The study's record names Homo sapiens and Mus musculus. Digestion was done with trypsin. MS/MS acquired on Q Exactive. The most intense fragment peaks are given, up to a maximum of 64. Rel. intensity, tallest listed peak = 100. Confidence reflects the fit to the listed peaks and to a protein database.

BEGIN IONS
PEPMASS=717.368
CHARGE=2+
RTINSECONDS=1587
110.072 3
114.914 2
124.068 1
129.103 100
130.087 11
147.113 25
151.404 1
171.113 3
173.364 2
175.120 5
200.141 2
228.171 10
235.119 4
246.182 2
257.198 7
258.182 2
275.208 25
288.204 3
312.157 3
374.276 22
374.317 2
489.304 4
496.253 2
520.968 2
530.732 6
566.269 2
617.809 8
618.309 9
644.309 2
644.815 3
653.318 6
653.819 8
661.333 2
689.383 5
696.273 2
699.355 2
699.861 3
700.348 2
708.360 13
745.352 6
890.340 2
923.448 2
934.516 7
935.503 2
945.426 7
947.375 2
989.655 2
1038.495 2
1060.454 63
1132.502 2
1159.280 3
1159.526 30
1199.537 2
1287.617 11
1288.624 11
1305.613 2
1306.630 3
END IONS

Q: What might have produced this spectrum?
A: LGSSERDAEDVKK [confident]

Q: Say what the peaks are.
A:
- 129.10: y1-H2O+
- 130.09: y1-NH3+
- 147.11: y1+
- 171.11: b2+
- 228.17: internal VK
- 257.20: y2-H2O+
- 258.18: y2-NH3+
- 275.21: y2+
- 374.28: y3+
- 489.30: y4+
- 530.73: b10++
- 644.31: b12++
- 644.82: b12++ iso1
- 689.38: y6+
- 708.36: precursor-H2O++
- 745.35: b7+
- 945.43: b9+
- 1060.45: b10+
- 1159.53: b11+
- 1287.62: b12+
- 1288.62: b12+ iso1

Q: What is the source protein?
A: Serine/threonine-protein kinase N1 (PKN1, Q16512, Homo sapiens), residues 858 to 870.